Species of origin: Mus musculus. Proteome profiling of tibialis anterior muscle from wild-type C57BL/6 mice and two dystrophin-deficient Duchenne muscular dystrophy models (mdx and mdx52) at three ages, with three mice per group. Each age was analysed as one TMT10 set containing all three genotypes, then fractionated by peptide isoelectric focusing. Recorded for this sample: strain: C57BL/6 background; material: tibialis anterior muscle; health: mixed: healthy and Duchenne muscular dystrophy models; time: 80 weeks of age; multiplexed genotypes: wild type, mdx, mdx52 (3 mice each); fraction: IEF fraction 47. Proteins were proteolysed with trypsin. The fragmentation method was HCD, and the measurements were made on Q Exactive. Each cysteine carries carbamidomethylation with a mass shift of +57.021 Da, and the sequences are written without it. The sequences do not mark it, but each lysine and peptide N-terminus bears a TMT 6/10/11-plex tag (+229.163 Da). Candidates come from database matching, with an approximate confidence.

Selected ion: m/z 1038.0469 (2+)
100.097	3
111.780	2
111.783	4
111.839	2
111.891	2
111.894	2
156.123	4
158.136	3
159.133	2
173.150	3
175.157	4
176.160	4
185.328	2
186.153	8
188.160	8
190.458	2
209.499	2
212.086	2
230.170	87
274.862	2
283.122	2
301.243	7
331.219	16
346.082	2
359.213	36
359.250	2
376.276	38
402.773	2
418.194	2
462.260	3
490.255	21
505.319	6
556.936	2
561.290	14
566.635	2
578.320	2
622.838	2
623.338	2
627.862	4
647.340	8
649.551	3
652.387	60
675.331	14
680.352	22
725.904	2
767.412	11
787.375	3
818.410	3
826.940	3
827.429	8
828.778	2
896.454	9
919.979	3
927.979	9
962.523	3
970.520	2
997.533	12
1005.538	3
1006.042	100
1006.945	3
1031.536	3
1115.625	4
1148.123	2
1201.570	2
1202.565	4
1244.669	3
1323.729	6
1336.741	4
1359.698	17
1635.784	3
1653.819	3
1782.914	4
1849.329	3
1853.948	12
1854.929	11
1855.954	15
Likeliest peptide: EMANM[+15.9949]KEDFEK
Estimated confidence: near certain, 99%
Calculated monoisotopic mass: 2074.0683 Da
Precursor mass error: +5.2 ppm
Bonds covered: 9 of 10
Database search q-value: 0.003
Taxon: Mus musculus
Residues the ladder does not order: M5-K6
Fragment matches:
m/z 1006.042: p-CH4SO++
m/z 230.170: whole tag
m/z 652.387: y3
m/z 376.276: y1
m/z 359.213: b1
m/z 490.255: b2
m/z 1359.698: b8-CH4SO
m/z 331.219: a1
m/z 675.331: b4
m/z 561.290: b3
m/z 767.412: y4
m/z 896.454: y5
m/z 647.340: a4
m/z 505.319: y2
m/z 1115.625: b6-CH4SO
m/z 1244.669: b7-CH4SO
m/z 462.260: a2
m/z 359.250: y1-NH3